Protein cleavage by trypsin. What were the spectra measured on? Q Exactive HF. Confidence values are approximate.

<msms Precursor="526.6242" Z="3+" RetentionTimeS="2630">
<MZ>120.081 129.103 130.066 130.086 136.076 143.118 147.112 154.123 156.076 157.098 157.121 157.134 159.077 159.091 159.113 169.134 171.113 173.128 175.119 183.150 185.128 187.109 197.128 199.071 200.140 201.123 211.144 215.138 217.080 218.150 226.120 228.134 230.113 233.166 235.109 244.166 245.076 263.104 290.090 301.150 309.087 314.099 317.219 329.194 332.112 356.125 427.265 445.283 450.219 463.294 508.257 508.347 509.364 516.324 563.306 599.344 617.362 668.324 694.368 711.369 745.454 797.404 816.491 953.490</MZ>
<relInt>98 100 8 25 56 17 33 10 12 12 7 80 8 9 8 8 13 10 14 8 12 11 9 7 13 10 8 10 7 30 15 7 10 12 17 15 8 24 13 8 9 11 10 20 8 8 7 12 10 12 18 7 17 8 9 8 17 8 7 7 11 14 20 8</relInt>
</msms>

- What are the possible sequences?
  ALFDESVAKTQAVAK
Confidence: 0.99

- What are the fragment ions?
  120.081 Imm-F
129.103 y1-H2O
130.086 y1-NH3
147.112 y1
157.134 a2
159.113 y3 2+
185.128 b2
200.140 y2-H2O
201.123 y2-NH3
218.150 y2
301.150 int TQA
317.219 y3
599.344 y6-H2O
617.362 y6
745.454 y7
816.491 y8

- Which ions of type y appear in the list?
  y1, y2, y3, y6, y7 and y8.

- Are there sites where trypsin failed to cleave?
  Cleavage did not occur after K9; the total is 1.

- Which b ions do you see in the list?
  b2.